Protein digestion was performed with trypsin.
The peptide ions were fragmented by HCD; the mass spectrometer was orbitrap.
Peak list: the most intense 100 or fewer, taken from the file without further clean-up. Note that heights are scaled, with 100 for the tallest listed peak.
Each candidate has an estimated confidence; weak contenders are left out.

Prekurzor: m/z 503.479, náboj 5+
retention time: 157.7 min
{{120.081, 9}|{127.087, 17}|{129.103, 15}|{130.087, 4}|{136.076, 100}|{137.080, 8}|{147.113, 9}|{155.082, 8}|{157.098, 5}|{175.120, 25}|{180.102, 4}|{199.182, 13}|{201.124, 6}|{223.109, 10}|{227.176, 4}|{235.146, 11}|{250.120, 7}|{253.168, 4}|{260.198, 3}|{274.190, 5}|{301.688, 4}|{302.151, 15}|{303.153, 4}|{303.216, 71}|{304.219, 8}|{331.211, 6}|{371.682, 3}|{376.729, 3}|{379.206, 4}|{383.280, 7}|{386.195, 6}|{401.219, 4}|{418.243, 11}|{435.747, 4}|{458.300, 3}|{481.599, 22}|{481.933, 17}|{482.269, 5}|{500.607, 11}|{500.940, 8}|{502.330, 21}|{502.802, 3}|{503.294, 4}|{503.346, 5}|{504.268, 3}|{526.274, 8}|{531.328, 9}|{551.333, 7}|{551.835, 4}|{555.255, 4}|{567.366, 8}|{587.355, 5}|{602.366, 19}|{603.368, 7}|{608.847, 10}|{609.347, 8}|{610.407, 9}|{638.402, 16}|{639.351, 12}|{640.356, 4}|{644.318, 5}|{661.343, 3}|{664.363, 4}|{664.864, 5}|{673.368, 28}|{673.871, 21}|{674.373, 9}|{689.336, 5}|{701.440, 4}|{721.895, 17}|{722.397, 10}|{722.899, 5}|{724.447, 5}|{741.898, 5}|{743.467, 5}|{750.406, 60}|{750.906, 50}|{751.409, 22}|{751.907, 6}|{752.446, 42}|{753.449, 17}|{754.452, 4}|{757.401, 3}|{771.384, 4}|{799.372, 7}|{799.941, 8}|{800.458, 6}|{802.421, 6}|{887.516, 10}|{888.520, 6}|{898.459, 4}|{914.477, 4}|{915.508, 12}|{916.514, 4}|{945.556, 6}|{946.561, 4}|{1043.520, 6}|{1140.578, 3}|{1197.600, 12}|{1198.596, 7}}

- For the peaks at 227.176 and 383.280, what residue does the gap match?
  A residue mass of 156.101, that of arginine (R), matches the observed gap of 156.104.

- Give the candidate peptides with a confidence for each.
  IIRPSANYVGPEDRPFVALDKR (0.99)

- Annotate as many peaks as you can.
  120.081  imm(F)
127.087  int. GP-CO
129.103  int. VG-CO
136.076  imm(Y)
137.080  imm(Y) isotope
155.082  int. GP
157.098  int. VG
175.120  y1
199.182  a2
227.176  b2
301.688  y5++
303.216  y2
304.219  y2 isotope
376.729  b7++
383.280  b3
401.219  y3-NH3
418.243  y3
481.599  y12+++
481.933  y12+++ isotope
482.269  y12+++ 2nd isotope
500.607  y13+++
500.940  y13+++ isotope
531.328  y4
551.333  y9++
551.835  y9++ isotope
567.366  b5
602.366  y5
603.368  y5 isotope
608.847  y10++
609.347  y10++ isotope
610.407  a6
638.402  b6
664.363  y11-H2O++
664.864  y11-H2O++ isotope
673.368  y11++
673.871  y11++ isotope
674.373  y11++ 2nd isotope
701.440  y6
721.895  y12++
722.397  y12++ isotope
722.899  y12++ 2nd isotope
724.447  a7
741.898  y13-NH3++
750.406  y13++
750.906  y13++ isotope
751.409  y13++ 2nd isotope
751.907  y13++ 3rd isotope
752.446  b7
753.449  b7 isotope
754.452  b7 2nd isotope
799.941  y14++
887.516  a8
888.520  a8 isotope
898.459  b16-NH3++
915.508  b8
916.514  b8 isotope
945.556  y8
946.561  y8 isotope